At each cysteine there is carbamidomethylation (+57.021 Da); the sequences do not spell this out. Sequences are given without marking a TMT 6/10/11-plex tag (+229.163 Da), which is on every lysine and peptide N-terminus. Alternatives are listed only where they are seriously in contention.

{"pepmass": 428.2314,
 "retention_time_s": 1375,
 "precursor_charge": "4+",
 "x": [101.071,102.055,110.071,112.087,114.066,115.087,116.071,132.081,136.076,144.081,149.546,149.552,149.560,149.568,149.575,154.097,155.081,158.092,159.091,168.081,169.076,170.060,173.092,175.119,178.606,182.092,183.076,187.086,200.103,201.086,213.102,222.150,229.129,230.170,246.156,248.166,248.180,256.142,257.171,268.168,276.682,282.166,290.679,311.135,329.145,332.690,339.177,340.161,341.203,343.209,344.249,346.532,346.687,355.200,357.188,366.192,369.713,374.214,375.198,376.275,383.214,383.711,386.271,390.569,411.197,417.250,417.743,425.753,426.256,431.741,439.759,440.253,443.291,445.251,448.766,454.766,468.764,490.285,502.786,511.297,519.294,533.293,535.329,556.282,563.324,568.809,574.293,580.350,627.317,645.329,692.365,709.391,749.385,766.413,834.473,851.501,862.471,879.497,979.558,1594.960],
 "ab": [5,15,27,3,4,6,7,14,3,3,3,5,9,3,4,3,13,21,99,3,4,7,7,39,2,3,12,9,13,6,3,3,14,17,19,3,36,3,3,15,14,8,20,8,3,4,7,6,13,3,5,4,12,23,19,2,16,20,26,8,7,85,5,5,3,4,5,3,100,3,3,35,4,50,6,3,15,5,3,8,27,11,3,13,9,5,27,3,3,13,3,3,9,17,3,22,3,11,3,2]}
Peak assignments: 175.12 y1 +R, 246.16 y2 +A, 374.21 y3 +Q, 445.25 y4 +A, 574.29 y5 +E, 645.33 y6 +A, 386.27 b1 +R, 443.29 b2 +G, 222.15 b2^2, 580.35 b3 +H, 290.68 b3^2, 709.39 b4 +E, 355.20 b4^2, 766.41 b5 +G, 383.71 b5^2, 256.14 b5^3, 879.50 b6 +L, 440.25 b6^2, 533.29 b7^2 +W, 568.81 b8^2 +A, 158.09 y1-17, 229.13 y2-17, 357.19 y3-17, 556.28 y5-18, 627.32 y6-18, 563.32 b3-17, 282.17 b3-17^2, 692.37 b4-17, 346.69 b4-17^2, 749.39 b5-17, 375.20 b5-17^2, 862.47 b6-17, 431.74 b6-17^2, 851.50 a6, 173.09 internal-AE-28, 183.08 internal-AE-18, 200.10 internal-AQ, 201.09 internal-AE, 311.14 internal-EAQ-18, 329.15 internal-EAQ, 101.07 imm(Q), 102.06 imm(E), 110.07 imm(H), 112.09 imm(R-17), 159.09 imm(W), 230.17 intact tag
Best candidate: RGHEGLWAEAQAR
Confidence: near certain
Other candidates: none
Mods: only the fixed ones; Elemental formula: C71[13C]4H117N24[15N]O21; Precursor error: +0.3 ppm; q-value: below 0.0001

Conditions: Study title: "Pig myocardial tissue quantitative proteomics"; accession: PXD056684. The sample material stems from Sus scrofa domesticus. Conditions of this sample: strain: Large White; material: myocardial tissue. Digestion protease: trypsin. The measurements used Orbitrap Fusion as the mass spectrometer and HCD for fragmentation.